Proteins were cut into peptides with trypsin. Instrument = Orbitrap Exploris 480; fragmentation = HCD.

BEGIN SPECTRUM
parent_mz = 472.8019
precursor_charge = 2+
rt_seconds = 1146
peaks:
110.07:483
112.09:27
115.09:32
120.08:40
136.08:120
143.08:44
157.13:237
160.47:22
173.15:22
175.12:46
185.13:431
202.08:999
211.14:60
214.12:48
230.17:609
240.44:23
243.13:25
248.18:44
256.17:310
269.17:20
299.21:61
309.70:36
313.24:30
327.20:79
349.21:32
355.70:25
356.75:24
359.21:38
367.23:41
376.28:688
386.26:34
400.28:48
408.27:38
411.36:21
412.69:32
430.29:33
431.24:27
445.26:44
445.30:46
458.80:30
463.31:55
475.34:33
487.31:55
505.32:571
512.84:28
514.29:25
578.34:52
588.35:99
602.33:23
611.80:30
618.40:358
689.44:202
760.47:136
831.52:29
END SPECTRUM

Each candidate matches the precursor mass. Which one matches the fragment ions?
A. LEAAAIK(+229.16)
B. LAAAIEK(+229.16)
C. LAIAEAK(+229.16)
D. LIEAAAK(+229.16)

(B)
Matched b and y fragment ions: 3 for A, 9 for B, 4 for C and 2 for D.

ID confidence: very strong
Annotation:
- int AA-CO, 115.09
- int AA, 143.08
- a2, 157.13
- b2, 185.13
- int AAA, 214.12
- intact tag, 230.17
- int IE, 243.13
- b3, 256.17
- a4, 299.21
- b4, 327.20
- y1, 376.28
- y2-H2O, 487.31
- y2, 505.32
- y3, 618.40
- y4, 689.44
- y5, 760.47
- y6, 831.52